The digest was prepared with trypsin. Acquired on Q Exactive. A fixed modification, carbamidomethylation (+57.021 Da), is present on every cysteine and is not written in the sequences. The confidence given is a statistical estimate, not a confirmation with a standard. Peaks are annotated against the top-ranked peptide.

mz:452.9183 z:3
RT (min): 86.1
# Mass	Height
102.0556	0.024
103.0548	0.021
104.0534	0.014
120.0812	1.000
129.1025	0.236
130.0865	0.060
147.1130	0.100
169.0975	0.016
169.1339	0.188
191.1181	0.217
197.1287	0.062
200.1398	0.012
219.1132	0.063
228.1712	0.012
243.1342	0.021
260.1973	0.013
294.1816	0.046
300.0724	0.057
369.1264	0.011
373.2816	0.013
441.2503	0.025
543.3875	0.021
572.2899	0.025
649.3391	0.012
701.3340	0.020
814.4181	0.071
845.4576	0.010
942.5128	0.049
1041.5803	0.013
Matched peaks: y1 (147.11), y2 (294.18), y3 (441.25), y4 (572.29), y5 (701.33), y6 (814.42), y7 (942.51), y8 (1041.58), b2 (219.11), y1-18 (129.10), y1-17 (130.09), a2 (191.12), internal AP (169.10), internal PV-28 (169.13), internal PV (197.13), internal VK (228.17), internal LE (243.13), E immonium (102.06), M immonium (104.05), F immonium (120.08)
Hits: {"FAPVKLEMFFK": 0.99}
Mods: none | Monoisotopic mass: 1355.7312 Da | Share of listed intensity explained: 93% | Bond coverage: 9 of 10 | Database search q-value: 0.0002 | Neutral mass: 1355.733 Da